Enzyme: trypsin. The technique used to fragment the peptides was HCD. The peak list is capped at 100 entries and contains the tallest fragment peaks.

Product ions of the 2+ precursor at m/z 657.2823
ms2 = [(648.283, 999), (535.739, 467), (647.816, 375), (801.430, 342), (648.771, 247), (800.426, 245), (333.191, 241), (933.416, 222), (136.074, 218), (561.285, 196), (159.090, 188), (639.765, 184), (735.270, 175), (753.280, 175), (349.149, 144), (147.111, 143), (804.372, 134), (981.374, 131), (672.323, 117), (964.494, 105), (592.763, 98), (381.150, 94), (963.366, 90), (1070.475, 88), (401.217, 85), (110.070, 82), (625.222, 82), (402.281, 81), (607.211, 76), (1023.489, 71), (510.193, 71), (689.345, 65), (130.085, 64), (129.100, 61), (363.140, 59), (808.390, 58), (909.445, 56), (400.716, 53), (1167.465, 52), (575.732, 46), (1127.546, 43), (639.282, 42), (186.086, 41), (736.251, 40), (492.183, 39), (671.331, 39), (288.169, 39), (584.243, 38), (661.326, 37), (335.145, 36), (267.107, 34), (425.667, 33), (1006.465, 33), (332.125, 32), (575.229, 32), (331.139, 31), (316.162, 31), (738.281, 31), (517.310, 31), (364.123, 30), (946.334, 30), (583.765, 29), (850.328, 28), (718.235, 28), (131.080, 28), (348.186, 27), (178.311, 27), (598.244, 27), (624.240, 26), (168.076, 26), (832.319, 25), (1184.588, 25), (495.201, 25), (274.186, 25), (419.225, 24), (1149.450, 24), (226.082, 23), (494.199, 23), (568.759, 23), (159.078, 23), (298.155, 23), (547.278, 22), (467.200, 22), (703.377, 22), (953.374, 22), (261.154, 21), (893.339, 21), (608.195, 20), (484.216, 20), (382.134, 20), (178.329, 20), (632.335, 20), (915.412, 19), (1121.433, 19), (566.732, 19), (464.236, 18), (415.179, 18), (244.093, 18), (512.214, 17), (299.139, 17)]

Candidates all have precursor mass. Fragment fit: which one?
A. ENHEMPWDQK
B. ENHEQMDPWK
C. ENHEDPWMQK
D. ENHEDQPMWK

Answer: D (ENHEDQPMWK). Matched ions (b and y): 11 for A, 12 for B, 12 for C and 19 for D.

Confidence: very high
Annotation: 147.111 (y1) | 333.191 (y2) | 464.236 (y3) | 561.285 (y4) | 689.345 (y5) | 804.372 (y6) | 933.416 (y7) | 1070.475 (y8) | 535.739 (y8++) | 592.763 (y9++) | 244.093 (b2) | 381.150 (b3) | 510.193 (b4) | 625.222 (b5) | 753.280 (b6) | 850.328 (b7) | 425.667 (b7++) | 981.374 (b8) | 1167.465 (b9) | 130.085 (y1-NH3) | 316.162 (y2-NH3) | 672.323 (y5-NH3) | 915.412 (y7-H2O) | 583.765 (y9-H2O++) | 584.243 (y9-NH3++) | 226.082 (b2-H2O) | 363.140 (b3-H2O) | 364.123 (b3-NH3) | 492.183 (b4-H2O) | 607.211 (b5-H2O) | 608.195 (b5-NH3) | 735.270 (b6-H2O) | 736.251 (b6-NH3) | 832.319 (b7-H2O) | 963.366 (b8-H2O) | 1149.450 (b9-H2O) | 575.229 (b9-H2O++) | 953.374 (a8) | 648.283 (precursor-H2O++) | 648.771 (precursor-NH3++) | 267.107 (int. HE) | 382.134 (int. HED) | 415.179 (int. PMW) | 110.070 (imm. H) | 159.090 (imm. W)